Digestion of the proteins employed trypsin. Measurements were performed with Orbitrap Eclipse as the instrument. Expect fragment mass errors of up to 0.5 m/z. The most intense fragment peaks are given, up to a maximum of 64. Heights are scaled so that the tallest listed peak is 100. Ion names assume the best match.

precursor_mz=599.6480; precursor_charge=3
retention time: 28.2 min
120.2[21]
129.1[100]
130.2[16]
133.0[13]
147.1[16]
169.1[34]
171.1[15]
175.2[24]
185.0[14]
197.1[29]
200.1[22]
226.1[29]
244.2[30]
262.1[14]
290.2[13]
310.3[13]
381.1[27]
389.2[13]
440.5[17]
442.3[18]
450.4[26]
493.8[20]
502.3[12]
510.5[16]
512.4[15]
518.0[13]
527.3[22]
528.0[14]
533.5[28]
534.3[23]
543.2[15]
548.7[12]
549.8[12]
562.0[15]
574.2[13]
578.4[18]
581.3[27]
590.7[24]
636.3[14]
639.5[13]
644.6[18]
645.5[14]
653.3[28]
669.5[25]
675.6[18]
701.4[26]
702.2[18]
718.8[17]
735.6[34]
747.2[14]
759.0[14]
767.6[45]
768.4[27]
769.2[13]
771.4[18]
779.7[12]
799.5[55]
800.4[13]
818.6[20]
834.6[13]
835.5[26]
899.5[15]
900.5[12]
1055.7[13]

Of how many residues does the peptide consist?
15 amino acid residues.

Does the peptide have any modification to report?
Yes. To be listed: oxidation on M10 and oxidation on M14.

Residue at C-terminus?
K, that is, lysine.

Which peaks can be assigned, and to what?
y1 +K 147.1, y3 +SM(+15.99) 381.1, y7 899.5, y11^2+ 701.4, y13^2+ +PV 799.5, b2 +KA 200.1, y1-18 129.1, b6-17 639.5, b11^2+ or y10^2+ 644.6, immonium F 120.2

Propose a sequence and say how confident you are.
1. KAPVLFNKEM(+15.99)IESM(+15.99)K: almost certain, 99%

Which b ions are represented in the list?
b2.

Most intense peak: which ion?
m/z 129.1 represents y1-18, namely the last residue (K), charge 1+ after loss of water.

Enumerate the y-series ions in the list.
y1, y3, y7, y11 and y13.